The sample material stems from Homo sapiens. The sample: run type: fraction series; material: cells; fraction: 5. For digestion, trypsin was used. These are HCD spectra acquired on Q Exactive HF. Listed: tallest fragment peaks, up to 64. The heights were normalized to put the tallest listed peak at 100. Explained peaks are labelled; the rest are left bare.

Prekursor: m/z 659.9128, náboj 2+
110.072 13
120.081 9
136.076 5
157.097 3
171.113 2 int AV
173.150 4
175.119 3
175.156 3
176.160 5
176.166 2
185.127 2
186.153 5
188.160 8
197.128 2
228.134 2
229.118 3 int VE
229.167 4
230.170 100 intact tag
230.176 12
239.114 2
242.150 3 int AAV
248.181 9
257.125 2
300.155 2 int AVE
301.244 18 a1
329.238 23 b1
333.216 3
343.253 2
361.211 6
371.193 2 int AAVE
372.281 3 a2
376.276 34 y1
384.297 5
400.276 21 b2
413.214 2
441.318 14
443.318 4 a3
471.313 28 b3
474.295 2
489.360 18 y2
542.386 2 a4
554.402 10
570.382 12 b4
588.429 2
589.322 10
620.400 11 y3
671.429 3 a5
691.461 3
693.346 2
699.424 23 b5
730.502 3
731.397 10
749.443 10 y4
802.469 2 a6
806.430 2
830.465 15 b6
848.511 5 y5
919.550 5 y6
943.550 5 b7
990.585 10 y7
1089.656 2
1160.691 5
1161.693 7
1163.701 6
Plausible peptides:
- (tmt)-VAAVEMLK(tmt), almost certain
Calculated mass: 1317.8096 Da
Precursor mass error: +1.1 ppm
Source protein: Unconventional myosin-Id (MYO1D, O94832)
Precursor neutral mass: 1317.811 Da
Order not fixed by the main ion series: none